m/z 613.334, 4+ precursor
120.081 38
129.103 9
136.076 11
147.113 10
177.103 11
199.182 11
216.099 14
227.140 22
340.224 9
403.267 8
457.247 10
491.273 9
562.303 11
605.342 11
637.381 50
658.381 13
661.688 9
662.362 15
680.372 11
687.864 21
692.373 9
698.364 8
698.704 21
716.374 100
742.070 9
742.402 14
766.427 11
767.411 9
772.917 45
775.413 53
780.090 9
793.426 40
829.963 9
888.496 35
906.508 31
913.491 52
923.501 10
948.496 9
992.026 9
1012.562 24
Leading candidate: (ac)-ALIQHSTIIGFSQVFEPHQKK
ID confidence: 99%
Calculated mass: 2449.3118 Da | Share of listed intensity explained: 83% | Bond coverage: 15 of 20 | Protein match: Interleukin-17 receptor B (IL17RB, Q9NRM6) | Residues: 209-229 | Taxon: Homo sapiens
Peaks accounted for: 120.081 [immonium F], 129.103 [y1-H2O], 147.113 [y1], 216.099 [SQ internal], 227.140 [b2], 340.224 [b3], 403.267 [y3], 457.247 [y7²⁺], 491.273 [PHQK internal], 562.303 [y9-NH3²⁺], 605.342 [b5], 637.381 [y5], 661.688 [y17³⁺], 687.864 [y11²⁺], 692.373 [b6], 716.374 [y12²⁺], 742.070 [y19³⁺], 742.402 [y19³⁺ iso1], 766.427 [y6], 772.917 [y13²⁺], 775.413 [b7-H2O], 793.426 [b7], 888.496 [b8-H2O], 906.508 [b8], 913.491 [y7], 923.501 [y16²⁺], 992.026 [y17²⁺], 1012.562 [y8]

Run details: Source organism: Homo sapiens. Peptide fragmentation: HCD.